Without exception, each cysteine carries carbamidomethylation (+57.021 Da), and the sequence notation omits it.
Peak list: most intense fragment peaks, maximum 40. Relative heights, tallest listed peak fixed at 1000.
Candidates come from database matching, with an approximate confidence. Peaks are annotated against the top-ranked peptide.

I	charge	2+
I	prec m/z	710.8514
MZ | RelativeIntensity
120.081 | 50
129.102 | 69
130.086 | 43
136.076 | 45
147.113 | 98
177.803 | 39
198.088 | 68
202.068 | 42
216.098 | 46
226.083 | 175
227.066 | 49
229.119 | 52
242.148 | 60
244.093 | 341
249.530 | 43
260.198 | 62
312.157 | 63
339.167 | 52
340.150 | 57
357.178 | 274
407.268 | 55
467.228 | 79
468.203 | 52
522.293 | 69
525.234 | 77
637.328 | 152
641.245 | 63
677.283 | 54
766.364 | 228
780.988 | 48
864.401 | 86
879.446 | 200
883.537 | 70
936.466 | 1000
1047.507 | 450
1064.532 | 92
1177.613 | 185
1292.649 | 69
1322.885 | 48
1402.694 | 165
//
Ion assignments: y1+ = 147.113 | y2+ = 260.198 | y3+ = 407.268 | y4+ = 522.293 | y5+ = 637.328 | y6+ = 766.364 | y7+ = 879.446 | y8+ = 936.466 | y9+ = 1064.532 | y10+ = 1177.613 | y11+ = 1292.649 | b2+ = 244.093 | b3+ = 357.178 | y1-H2O+ = 129.102 | y1-NH3+ = 130.086 | y9-NH3+ = 1047.507 | b2-H2O+ = 226.083 | b2-NH3+ = 227.066 | b3-H2O+ = 339.167 | b3-NH3+ = 340.150 | b4-H2O+ = 467.228 | b4-NH3+ = 468.203 | b5-NH3+ = 525.234 | a2+ = 216.098 | internal DL = 229.119 | imm. F = 120.081
Hits: {"QDLQGLEDDFIK": "very high"}
PTMs: none
Mass error: +0.1 ppm
Bond coverage: 11 of 11

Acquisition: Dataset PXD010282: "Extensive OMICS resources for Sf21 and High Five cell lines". Species in the dataset: Spodoptera frugiperda and Trichoplusia ni. Conditions of this sample: strain: High Five; material: cells; extract: tryptic peptides, high pH reversed-phase prefractionated; method: MaxQuant Andromeda peak list, HCD FTMS. Digestion was done with trypsin. Processing: isotope clusters collapsed and converted to charge 1; other peaks left as measured.